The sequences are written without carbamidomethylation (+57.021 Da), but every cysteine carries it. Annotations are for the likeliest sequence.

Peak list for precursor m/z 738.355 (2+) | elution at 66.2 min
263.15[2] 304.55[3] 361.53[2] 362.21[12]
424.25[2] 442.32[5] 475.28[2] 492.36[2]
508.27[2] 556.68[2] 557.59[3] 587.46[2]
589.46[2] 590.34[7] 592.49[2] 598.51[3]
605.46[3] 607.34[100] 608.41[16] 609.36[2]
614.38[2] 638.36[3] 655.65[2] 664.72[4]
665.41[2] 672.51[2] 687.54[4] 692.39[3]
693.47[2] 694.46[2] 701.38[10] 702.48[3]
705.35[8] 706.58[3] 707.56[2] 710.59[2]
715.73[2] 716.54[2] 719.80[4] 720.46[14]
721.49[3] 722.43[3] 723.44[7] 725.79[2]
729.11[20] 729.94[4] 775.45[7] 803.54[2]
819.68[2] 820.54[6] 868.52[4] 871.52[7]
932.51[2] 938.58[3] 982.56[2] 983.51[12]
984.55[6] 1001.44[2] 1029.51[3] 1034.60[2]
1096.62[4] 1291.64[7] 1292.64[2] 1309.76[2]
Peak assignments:
- b2, 263.15
- b3, 362.21
- y3-H2O, 424.25
- y3, 442.32
- b4, 475.28
- y4-H2O, 590.34
- y9 2+, 607.34
- y4, 608.41
- y4 13C, 609.36
- b5, 638.36
- y5-H2O, 705.35
- y5, 723.44
- precursor-H2O 2+, 729.11
- y6-H2O, 820.54
- b7, 868.52
- y7-H2O, 983.51
- y7, 1001.44
- b8, 1034.60
- y8-H2O, 1096.62
- b10, 1291.64
- b10 13C, 1292.64
Best match: FDVLYDDR(+10)QER(+10), near certain, 99%
PTMs: a heavy SILAC label on R8 and a heavy SILAC label on R11 | Molecular formula: C51[13C]12H94N10[15N]8O22 | Calculated mass: 1474.6955 Da | Backbone bonds with an ion: 8 of 10 | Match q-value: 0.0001 | Neutral mass: 1474.695 Da

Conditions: organism=Staphylococcus aureus subsp. aureus str. Newman. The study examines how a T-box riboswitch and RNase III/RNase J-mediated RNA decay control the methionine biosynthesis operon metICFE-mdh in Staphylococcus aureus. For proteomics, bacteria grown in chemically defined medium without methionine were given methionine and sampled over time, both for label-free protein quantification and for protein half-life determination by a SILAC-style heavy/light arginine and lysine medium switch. Enzyme: trypsin. Spectra were acquired by CID fragmentation. The fragment scans are low resolution (about ±0.5 m/z).